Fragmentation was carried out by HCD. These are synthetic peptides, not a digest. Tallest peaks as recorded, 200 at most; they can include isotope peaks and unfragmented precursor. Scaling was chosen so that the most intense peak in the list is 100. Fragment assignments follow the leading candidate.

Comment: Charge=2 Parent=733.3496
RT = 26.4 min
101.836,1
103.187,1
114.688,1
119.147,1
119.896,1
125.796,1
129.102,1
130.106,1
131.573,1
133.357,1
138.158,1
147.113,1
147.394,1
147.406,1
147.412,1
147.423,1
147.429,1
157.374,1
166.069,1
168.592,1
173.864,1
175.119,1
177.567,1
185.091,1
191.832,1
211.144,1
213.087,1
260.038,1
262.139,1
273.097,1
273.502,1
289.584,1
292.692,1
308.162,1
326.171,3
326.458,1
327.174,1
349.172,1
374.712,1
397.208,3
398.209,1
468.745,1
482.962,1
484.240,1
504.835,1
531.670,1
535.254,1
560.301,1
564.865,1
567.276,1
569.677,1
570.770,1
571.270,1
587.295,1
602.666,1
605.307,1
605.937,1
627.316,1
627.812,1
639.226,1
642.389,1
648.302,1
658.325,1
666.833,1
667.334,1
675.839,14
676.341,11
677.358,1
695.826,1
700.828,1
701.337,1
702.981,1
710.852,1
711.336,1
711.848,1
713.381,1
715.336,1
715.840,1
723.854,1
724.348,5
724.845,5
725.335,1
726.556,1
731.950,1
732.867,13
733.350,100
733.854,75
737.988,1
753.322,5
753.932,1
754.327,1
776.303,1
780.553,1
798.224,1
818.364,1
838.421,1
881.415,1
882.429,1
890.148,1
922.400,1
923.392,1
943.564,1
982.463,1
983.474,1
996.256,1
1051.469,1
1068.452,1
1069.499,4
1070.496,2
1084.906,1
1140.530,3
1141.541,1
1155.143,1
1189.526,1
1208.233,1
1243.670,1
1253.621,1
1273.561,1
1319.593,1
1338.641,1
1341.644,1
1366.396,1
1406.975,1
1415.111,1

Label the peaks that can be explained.
precursor^2+ at 733.35; precursor^2+ 13C at 733.85; y12^2+ at 675.84; y12^2+ 13C at 676.34; precursor-18^2+ at 724.35; y6 at 753.32; precursor-18^2+ 13C at 724.85; y9 at 1069.50; y10 at 1140.53; b4 at 397.21; b3 at 326.17; y9 13C at 1070.50; y10^2+ at 570.77; y11^2+ at 627.32; y6 13C at 754.33; y1-18 at 129.10; y8 at 982.46; b6-18 at 567.28; y7 at 881.42; y10 13C at 1141.54; y1 at 147.11; b5 at 484.24; y11^2+ 13C at 627.81; b2 at 213.09; y11 at 1253.62; y3 at 349.17; y10^2+ 13C at 571.27; internal-PL at 211.14; b7 at 713.38; y9^2+ at 535.25; y8 13C at 983.47; b12 at 1319.59; y12-18^2+ at 666.83; b4 13C at 398.21; b3 13C at 327.17; b3-18 at 308.16; y2 at 262.14; a2 at 185.09; y1-18 13C at 130.11

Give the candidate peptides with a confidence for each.
DPLASTKPC(cam)FSDK, probability 99%